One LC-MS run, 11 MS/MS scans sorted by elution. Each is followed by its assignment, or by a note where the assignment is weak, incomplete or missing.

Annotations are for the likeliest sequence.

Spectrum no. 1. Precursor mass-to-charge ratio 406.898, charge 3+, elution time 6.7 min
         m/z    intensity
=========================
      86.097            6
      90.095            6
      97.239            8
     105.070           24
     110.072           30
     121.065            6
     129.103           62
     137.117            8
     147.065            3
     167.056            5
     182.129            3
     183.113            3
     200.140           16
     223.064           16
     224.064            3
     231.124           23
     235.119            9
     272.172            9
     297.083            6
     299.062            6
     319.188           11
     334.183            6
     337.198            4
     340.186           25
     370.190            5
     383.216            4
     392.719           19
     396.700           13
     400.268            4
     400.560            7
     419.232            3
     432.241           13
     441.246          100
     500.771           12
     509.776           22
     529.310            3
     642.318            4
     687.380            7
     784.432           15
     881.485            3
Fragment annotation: {"y2+": 272.172, "y3+": 400.268, "y4+": 529.310, "y6+": 687.380, "y7+": 784.432, "y7++": 392.719, "y8+": 881.485, "y8++": 441.246, "y9++": 509.776, "y9+++": 340.186, "b2+": 200.140, "b3+": 337.198, "y8-H2O++": 432.241, "y9-H2O++": 500.771, "b2-H2O+": 182.129, "b2-NH3+": 183.113, "b3-H2O+": 319.188, "precursor-H2O+++": 400.560, "internal-HP": 235.119, "Imm-H": 110.072}
Top candidate: AKHPPGTEKPR selected as M+1, probability 0.98
Elemental formula: C53H88N18O15
Calculated monoisotopic mass: 1216.6677 Da
Share of listed intensity explained: 59%

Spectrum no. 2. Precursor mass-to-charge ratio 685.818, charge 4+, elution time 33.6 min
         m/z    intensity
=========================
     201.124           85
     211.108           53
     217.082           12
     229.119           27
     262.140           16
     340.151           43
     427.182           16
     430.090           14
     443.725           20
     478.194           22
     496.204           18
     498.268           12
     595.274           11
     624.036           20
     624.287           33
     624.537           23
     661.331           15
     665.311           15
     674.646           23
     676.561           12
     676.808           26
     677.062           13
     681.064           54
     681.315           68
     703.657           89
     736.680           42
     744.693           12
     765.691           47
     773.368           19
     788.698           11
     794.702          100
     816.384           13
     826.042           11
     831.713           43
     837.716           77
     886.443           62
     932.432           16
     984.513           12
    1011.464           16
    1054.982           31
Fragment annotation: {"y2+": 262.140, "y4+": 498.268, "y5+": 661.331, "y7+": 886.443, "y7++": 443.725, "y16++": 932.432, "y18++": 1011.464, "y18+++": 674.646, "y19++": 1054.982, "y19+++": 703.657, "y20+++": 736.680, "y21+++": 765.691, "y22+++": 794.702, "y23+++": 837.716, "b2+": 229.119, "b2-H2O+": 211.108, "b3-H2O+": 340.151, "b4-H2O+": 427.182, "a2+": 201.124, "precursor-H2O++++": 681.064, "precursor-NH3++++": 681.315, "internal-ES": 217.082}
Top candidate: EVESSVSSAGDKKEEGSM[+15.9949]PQYHVDK selected as M+1, probability 0.90
Elemental formula: C113H179N31O46S
Calculated monoisotopic mass: 2738.2341 Da
Share of listed intensity explained: 74%
Organism: Drosophila melanogaster

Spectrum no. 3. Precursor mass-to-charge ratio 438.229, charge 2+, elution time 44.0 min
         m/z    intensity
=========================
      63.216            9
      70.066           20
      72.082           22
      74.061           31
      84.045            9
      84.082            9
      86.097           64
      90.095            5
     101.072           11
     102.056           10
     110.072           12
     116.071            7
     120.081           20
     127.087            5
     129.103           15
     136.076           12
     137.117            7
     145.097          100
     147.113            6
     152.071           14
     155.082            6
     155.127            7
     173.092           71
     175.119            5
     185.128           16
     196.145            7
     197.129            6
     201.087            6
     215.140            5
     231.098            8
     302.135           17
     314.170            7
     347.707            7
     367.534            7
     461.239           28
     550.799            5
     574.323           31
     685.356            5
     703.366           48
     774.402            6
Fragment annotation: {"y1+": 185.128, "y2+": 314.170, "y3+": 461.239, "y4+": 574.323, "y5+": 703.366, "y6+": 774.402, "b2+": 173.092, "b3+": 302.135, "y5-H2O+": 685.356, "b2-H2O+": 155.082, "a1+": 74.061, "a2+": 145.097, "internal-AE": 201.087, "Imm-E-H2O": 84.045, "Imm-L/I": 86.097, "Imm-E": 102.056, "Imm-F": 120.081}
Top candidate: TAEIFER[+10.0083], probability 0.99
Elemental formula: C32[13C]6H60N6[15N]4O13
Calculated monoisotopic mass: 874.4424 Da
Share of listed intensity explained: 69%
Organism: Drosophila melanogaster

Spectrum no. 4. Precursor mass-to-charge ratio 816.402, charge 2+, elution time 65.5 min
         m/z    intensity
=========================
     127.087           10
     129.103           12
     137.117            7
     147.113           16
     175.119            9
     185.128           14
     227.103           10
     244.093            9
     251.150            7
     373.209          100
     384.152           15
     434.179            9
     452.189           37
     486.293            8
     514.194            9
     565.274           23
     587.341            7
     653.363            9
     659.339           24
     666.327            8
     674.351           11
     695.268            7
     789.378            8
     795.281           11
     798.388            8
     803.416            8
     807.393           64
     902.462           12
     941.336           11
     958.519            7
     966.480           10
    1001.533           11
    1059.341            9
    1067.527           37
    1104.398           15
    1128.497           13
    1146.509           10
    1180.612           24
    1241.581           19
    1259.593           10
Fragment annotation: {"y1+": 147.113, "y3+": 373.209, "y4+": 486.293, "y5+": 587.341, "y7+": 803.416, "y8+": 966.480, "y9+": 1067.527, "y10+": 1180.612, "y11++": 659.339, "b2+": 244.093, "b4+": 452.189, "b5+": 565.274, "b6+": 666.327, "b10+": 1146.509, "b11+": 1259.593, "y1-H2O+": 129.103, "b4-H2O+": 434.179, "b10-H2O+": 1128.497, "b11-H2O+": 1241.581, "precursor-H2O++": 807.393, "internal-PE": 227.103, "internal-HL": 251.150}
Top candidate: [+42.0106]-SNAHLTYSETLPEK, probability 0.70

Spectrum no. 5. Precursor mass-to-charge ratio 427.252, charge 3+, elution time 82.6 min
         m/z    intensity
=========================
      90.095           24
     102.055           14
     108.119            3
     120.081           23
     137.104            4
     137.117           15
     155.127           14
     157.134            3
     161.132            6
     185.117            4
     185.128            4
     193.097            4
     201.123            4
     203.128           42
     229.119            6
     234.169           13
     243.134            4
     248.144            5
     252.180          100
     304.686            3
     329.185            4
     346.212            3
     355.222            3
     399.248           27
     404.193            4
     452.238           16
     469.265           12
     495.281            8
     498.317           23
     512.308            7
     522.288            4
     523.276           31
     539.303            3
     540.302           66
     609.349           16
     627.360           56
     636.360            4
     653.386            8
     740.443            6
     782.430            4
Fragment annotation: {"y1+": 155.127, "y2+": 252.180, "y3+": 399.248, "y4+": 498.317, "y5+": 627.360, "y6+": 740.443, "b3+": 355.222, "b4+": 469.265, "b5+": 540.302, "b6+": 653.386, "b7+": 782.430, "y1-H2O+": 137.117, "y2-H2O+": 234.169, "y5-H2O+": 609.349, "b4-NH3+": 452.238, "b5-H2O+": 522.288, "b5-NH3+": 523.276, "b6-NH3+": 636.360, "a5+": 512.308, "internal-AL-CO": 157.134, "internal-AL": 185.128, "internal-EV-CO": 201.123, "internal-EV": 229.119, "internal-LE": 243.134, "internal-FANA": 404.193, "Imm-E": 102.055, "Imm-F": 120.081}
Top candidate: K[+8.0142]FANALEVFPK[+8.0142], probability 0.99
Elemental formula: C49[13C]12H94N10[15N]4O15
Calculated monoisotopic mass: 1278.7307 Da
Share of listed intensity explained: 81%
Organism: Drosophila melanogaster

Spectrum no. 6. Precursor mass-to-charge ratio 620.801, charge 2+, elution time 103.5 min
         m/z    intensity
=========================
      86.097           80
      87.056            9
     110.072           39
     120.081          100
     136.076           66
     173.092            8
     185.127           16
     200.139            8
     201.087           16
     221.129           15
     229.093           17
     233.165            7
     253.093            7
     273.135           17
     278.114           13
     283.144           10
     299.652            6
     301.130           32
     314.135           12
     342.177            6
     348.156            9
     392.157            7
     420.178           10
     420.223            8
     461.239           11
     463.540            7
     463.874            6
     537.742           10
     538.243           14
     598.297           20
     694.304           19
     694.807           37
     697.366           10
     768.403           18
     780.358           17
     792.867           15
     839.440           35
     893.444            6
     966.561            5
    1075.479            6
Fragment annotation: {"y1+": 185.127, "y6+": 780.358, "y7+": 893.444, "b2+": 201.087, "b3+": 348.156, "b4+": 461.239, "a2+": 173.092, "Imm-L/I": 86.097, "Imm-F": 120.081}
Top candidate: AEFLDSVM[+15.9949]FR[+10.0083], probability 0.45

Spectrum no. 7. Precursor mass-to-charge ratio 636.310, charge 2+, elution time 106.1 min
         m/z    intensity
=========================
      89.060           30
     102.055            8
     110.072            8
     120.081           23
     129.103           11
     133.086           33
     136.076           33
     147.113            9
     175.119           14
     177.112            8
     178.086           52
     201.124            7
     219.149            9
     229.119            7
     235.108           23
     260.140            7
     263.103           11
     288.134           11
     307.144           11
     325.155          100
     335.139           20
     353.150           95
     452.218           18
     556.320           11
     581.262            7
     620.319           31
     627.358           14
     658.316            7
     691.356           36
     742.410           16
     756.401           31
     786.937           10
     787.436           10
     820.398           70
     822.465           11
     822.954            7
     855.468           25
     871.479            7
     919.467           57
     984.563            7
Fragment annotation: {"y1+": 175.119, "y6+": 620.319, "y7+": 691.356, "y8+": 820.398, "y9+": 919.467, "b2+": 353.150, "b3+": 452.218, "b4+": 581.262, "y6-CH4SO+": 556.320, "y7-CH4SO+": 627.358, "y8-CH4SO+": 756.401, "y9-CH4SO+": 855.468, "b2-H2O+": 335.139, "a1+": 178.086, "a2+": 325.155, "internal-VE-CO": 201.124, "internal-VE": 229.119, "Imm-E": 102.055, "Imm-F": 120.081, "Imm-Y": 136.076}
Top candidate: [+42.0106]-YFVEAGAM[+15.9949]AVR, probability 0.80

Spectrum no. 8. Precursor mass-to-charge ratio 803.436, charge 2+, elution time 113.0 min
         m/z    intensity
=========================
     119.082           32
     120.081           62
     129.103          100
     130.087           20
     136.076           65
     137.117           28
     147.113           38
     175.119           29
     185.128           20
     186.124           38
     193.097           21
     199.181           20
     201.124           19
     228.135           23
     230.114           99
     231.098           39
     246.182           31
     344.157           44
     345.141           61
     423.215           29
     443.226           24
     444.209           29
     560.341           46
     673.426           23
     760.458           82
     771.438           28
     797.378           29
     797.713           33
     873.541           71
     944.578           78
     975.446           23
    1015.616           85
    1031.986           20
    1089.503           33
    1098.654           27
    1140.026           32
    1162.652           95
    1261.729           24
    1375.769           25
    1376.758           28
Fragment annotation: {"y1+": 147.113, "y2+": 246.182, "y5+": 560.341, "y6+": 673.426, "y7+": 760.458, "y8+": 873.541, "y9+": 944.578, "y10+": 1015.616, "y11+": 1162.652, "y12+": 1261.729, "y13+": 1375.769, "b2+": 230.114, "b3+": 344.157, "b4+": 443.226, "y1-H2O+": 129.103, "y1-NH3+": 130.087, "y11-CH4SO+": 1098.654, "internal-AL": 185.128, "internal-LS": 201.124, "internal-NI": 228.135}
Top candidate: TQNVM[+15.9949]AALSISNIVK selected as M+1, probability 0.40; else TQ[+0.9840]NVM[+15.9949]AALSISNIVK, probability 0.40; else TQN[+0.9840]VM[+15.9949]AALSISNIVK, probability 0.05
Organism: Drosophila melanogaster

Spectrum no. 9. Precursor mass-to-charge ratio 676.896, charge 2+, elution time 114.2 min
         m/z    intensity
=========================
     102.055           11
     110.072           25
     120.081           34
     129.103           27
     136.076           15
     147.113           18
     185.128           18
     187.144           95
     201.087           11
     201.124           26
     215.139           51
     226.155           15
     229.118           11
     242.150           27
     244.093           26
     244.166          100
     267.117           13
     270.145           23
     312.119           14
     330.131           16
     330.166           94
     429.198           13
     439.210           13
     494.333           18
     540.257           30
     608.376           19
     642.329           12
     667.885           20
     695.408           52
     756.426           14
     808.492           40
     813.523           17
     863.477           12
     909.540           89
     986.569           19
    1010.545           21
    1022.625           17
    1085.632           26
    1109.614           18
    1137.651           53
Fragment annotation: {"y1+": 147.113, "y2+": 244.166, "y7+": 813.523, "b4+": 439.210, "b5+": 540.257, "b8+": 863.477, "b9+": 1010.545, "b10+": 1109.614, "y1-H2O+": 129.103, "y2-H2O+": 226.155, "precursor-H2O++": 667.885, "Imm-H": 110.072, "Imm-F": 120.081}
Top candidate: [+26.0157]-AGFHTPLLFVPK, probability 0.40

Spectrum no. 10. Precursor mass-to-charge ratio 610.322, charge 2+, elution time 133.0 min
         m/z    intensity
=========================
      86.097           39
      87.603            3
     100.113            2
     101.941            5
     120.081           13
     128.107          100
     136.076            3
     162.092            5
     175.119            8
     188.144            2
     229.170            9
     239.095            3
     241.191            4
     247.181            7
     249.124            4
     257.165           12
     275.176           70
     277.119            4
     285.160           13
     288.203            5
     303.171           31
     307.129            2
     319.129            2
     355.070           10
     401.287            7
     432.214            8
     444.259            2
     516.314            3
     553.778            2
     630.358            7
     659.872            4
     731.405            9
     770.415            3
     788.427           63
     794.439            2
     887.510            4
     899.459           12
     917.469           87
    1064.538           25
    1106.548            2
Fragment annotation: {"y1+": 175.119, "y2+": 288.203, "y3+": 401.287, "y4+": 516.314, "y5+": 630.358, "y6+": 731.405, "y7+": 788.427, "y8+": 917.469, "y9+": 1064.538, "b2+": 303.171, "b3+": 432.214, "y7-H2O+": 770.415, "y8-H2O+": 899.459, "b2-H2O+": 285.160, "a1+": 128.107, "a2+": 275.176, "internal-FE-CO": 249.124, "internal-FE": 277.119, "Imm-L/I": 86.097, "Imm-F": 120.081}
Top candidate: [+42.0106]-IFEGTNDILR, probability 0.75

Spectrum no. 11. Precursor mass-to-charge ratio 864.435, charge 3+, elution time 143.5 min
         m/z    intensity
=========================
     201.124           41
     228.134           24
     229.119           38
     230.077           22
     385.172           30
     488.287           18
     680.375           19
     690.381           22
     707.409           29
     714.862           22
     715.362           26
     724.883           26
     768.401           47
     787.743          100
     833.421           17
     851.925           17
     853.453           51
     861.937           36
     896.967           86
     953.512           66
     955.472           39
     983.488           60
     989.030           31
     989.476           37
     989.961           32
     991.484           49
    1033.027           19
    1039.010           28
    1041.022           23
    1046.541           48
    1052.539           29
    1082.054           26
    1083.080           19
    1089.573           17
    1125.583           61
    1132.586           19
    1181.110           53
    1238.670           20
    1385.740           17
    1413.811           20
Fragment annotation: {"y9+": 1052.539, "y12++": 724.883, "y15++": 853.453, "y16++": 896.967, "y17++": 953.512, "y18++": 989.030, "y19++": 1046.541, "y20++": 1082.054, "y21++": 1132.586, "y22++": 1181.110, "y22+++": 787.743, "b2+": 230.077, "internal-DPTA": 385.172}
Top candidate: NDPTADALSGLSPWLHFGHISAQR selected as M+1, probability 0.90
Elemental formula: C115H172N34O35
Calculated monoisotopic mass: 2589.2724 Da
Share of listed intensity explained: 42%
Organism: Drosophila melanogaster

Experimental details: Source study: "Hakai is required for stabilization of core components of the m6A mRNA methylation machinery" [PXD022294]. Sample species: Drosophila melanogaster. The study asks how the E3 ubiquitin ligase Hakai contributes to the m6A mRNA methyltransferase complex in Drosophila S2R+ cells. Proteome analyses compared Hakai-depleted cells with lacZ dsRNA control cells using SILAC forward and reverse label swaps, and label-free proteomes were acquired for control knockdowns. Sample details: strain: S2R+; material: cells; silac mix: Hakai knockdown (heavy) vs lacZ control knockdown (light), forward. The peptides come from proteins digested with trypsin. Spectra were acquired by HCD fragmentation; the instrument was Q Exactive Plus.